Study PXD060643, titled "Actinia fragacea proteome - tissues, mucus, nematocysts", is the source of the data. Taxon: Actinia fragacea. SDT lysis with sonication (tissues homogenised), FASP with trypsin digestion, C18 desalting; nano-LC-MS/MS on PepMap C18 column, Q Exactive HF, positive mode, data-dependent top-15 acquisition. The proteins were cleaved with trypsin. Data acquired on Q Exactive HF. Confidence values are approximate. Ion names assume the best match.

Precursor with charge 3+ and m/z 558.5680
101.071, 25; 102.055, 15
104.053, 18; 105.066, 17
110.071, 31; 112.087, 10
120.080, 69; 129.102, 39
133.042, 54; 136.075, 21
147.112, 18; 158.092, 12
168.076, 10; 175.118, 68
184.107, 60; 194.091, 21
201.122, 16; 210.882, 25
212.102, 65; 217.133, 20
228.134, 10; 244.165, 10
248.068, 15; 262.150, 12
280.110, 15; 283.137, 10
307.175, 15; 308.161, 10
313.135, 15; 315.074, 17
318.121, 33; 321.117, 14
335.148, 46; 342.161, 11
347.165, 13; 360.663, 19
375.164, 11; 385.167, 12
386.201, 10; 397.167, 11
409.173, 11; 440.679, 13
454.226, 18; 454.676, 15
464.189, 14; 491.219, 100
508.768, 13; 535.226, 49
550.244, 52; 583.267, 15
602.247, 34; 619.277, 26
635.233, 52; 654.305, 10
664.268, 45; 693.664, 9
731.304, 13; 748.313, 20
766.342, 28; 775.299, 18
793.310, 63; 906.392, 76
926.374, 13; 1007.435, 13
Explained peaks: y_5 491.219; immonium F 120.080; y_1 175.118; immonium C(cam) 133.042; b_5 635.233; b_11²⁺ 664.268; y_6-NH3 602.247; b_5²⁺ 318.121; immonium H 110.071; y_7 766.342; y_6 619.277; immonium Q 101.071; b_6 748.313; immonium M 104.053; b_7²⁺ 454.676; y_3 347.165; y_8 926.374; y_1-NH3 158.092; y_7-NH3²⁺ 375.164; immonium R-NH3 112.087
Proposed peptide: MNHHDIC[Carbamidomethyl]FQGSGDR - confident
Bond coverage: 7 of 13
From protein: Uncharacterized protein LOC116286648 (LOC116286648, A0A6P8H9C5)
Neutral mass: 1672.682 Da